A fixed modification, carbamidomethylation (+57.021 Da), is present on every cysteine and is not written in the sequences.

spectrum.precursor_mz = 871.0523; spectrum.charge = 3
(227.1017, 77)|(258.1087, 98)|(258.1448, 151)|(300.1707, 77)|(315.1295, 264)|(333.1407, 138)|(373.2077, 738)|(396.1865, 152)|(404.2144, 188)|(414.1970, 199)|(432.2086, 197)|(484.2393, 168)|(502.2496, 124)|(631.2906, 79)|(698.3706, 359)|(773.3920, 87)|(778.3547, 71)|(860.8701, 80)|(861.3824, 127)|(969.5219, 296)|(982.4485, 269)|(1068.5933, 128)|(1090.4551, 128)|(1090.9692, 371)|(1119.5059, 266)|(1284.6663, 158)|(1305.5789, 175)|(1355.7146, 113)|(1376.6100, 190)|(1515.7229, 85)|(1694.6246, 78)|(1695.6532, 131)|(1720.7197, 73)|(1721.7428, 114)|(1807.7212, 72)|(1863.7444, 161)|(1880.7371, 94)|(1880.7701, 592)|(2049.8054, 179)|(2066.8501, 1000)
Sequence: SSTGVIWCSEQAGEHGFFEEPEK 0.99
Formula: C114H163N29O40S; Theoretical neutral mass: 2610.1333 Da; Backbone bonds with an ion: 13 of 22; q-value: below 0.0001; Taxon: Sordaria macrospora; Observed mass: 2610.135 Da
Peak annotations:
(227.1017, 77) "int. EP"|(258.1087, 98) "b_3-H2O"|(258.1448, 151) "y_2-H2O"|(300.1707, 77) "int. IW"|(315.1295, 264) "b_4-H2O"|(333.1407, 138) "b_4"|(373.2077, 738) "y_3"|(396.1865, 152) "unassigned"|(404.2144, 188) "a_5"|(414.1970, 199) "b_5-H2O"|(432.2086, 197) "b_5"|(484.2393, 168) "y_4-H2O"|(502.2496, 124) "y_4"|(631.2906, 79) "y_5"|(698.3706, 359) "unassigned"|(773.3920, 87) "unassigned"|(778.3547, 71) "y_6"|(860.8701, 80) "y_15++"|(861.3824, 127) "unassigned"|(969.5219, 296) "unassigned"|(982.4485, 269) "y_8"|(1068.5933, 128) "unassigned"|(1090.4551, 128) "unassigned"|(1090.9692, 371) "unassigned"|(1119.5059, 266) "y_9"|(1284.6663, 158) "unassigned"|(1305.5789, 175) "y_11"|(1355.7146, 113) "unassigned"|(1376.6100, 190) "y_12"|(1515.7229, 85) "unassigned"|(1694.6246, 78) "unassigned"|(1695.6532, 131) "unassigned"|(1720.7197, 73) "unassigned"|(1721.7428, 114) "unassigned"|(1807.7212, 72) "unassigned"|(1863.7444, 161) "y_16-NH3"|(1880.7371, 94) "unassigned"|(1880.7701, 592) "y_16"|(2049.8054, 179) "y_17-NH3"|(2066.8501, 1000) "y_17"

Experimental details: The sample analysed here came from Sordaria macrospora. Sample conditions: strain: R19027 (wild type); genotype: wild type; genome: PRJNA391581; material: mycelium; time: 7 days; medium: BMM liquid medium; method: trypsin digestion, pH 8. The peptides result from digestion with trypsin.